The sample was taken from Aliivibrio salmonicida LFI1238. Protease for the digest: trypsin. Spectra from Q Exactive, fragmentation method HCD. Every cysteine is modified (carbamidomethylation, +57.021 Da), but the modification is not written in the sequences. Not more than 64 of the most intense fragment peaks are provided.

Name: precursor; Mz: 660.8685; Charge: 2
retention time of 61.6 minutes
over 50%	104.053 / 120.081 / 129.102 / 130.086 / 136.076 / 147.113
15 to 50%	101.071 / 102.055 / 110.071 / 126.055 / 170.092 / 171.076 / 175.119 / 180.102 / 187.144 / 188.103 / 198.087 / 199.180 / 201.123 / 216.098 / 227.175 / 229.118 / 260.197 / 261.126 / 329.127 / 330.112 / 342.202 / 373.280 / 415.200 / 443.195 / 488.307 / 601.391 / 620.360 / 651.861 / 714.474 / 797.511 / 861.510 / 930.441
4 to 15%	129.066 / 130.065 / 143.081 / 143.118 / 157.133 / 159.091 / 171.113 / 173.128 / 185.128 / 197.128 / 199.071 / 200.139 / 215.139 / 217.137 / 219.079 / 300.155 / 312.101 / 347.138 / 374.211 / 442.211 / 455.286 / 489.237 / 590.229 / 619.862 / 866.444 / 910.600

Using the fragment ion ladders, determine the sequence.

From precursor m/z 660.8685 and charge 2+, the neutral mass comes to 1319.722 Da.

From a start of water plus a proton (19.018), the y ions read from the C-terminal end:
y1 147.113: +128.095 = K
y2 260.197: +113.084 = L/I
y3 373.280: +113.083 = L/I
y4 488.307: +115.027 = D
y5 601.391: +113.084 = L/I
y6 714.474: +113.083 = L/I
y7 861.510: +147.036 = M(+15.99)
Mass difference, last y ion to MH+: 459.22 = an unresolved gap

b ions: N-terminus first, starting mass one proton (1.007):
b2 216.098: +215.091 = a gap consistent with N + T, or Q + S
b3 347.138: +131.040 = M

From b 347.138, y 861.510 and the neutral mass: 113.09 = L/I

The steps fix (215.091 Da)MLM(ox)LLDLLK, where a mass stands for residues that they leave open. Mass does not tell L from I, so L stands for either.

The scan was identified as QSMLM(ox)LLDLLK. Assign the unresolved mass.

215.091 Da is QS, whose residues add up to 215.091.
Its calculated mass is 1319.719 Da, and the precursor gives 1319.722.

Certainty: very high
Ion assignments: 147.113 y1; 260.197 y2; 373.280 y3; 488.307 y4; 601.391 y5; 714.474 y6; 861.510 y7; 216.098 b2; 347.138 b3; 129.102 y1-H2O; 130.086 y1-NH3; 797.511 y7-CH4SO; 910.600 y8-CH4SO; 198.087 b2-H2O; 199.071 b2-NH3; 329.127 b3-H2O; 330.112 b3-NH3; 442.211 b4-H2O; 443.195 b4-NH3; 590.229 b5-NH3; 930.441 b8-H2O; 101.071 a1; 188.103 a2; 651.861 precursor-H2O++; 199.180 int. LL-CO; 201.123 int. LD-CO; 219.079 int. SM; 227.175 int. LL; 229.118 int. LD; 261.126 int. LM(ox); 342.202 int. LLD; 374.211 int. LM(ox)L; 455.286 int. LLDL; 489.237 int. M(ox)LLD; 104.053 immonium M